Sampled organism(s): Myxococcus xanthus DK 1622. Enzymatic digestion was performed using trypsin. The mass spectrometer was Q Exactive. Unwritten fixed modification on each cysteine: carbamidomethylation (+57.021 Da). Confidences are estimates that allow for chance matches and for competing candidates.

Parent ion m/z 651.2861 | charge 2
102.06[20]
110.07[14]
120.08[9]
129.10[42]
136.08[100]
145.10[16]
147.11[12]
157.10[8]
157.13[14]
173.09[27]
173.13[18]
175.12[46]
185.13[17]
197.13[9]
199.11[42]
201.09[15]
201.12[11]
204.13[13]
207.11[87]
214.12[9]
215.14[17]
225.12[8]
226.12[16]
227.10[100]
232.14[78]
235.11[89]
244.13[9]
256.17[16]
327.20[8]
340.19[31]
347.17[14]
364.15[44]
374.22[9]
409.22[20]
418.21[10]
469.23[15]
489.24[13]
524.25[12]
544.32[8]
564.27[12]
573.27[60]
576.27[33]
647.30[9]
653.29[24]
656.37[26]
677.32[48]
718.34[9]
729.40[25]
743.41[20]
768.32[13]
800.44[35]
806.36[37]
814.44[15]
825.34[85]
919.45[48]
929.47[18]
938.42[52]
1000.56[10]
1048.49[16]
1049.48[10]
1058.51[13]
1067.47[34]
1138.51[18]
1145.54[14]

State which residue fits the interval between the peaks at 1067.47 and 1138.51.
Gap of 71.04 observed, consistent with residue mass 71.04 for alanine (A).

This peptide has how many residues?
Peptide length = 11 residues.

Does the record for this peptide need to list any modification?
No.

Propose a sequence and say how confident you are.
#1 YAELGDEDAYR, probability 99%

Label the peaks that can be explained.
{"175.12": "y1", "409.22": "y3", "524.25": "y4", "653.29": "y5", "768.32": "y6", "825.34": "y7", "938.42": "y8", "1067.47": "y9", "1138.51": "y10", "235.11": "b2", "364.15": "b3", "207.11": "a2", "102.06": "Imm-E", "136.08": "Imm-Y"}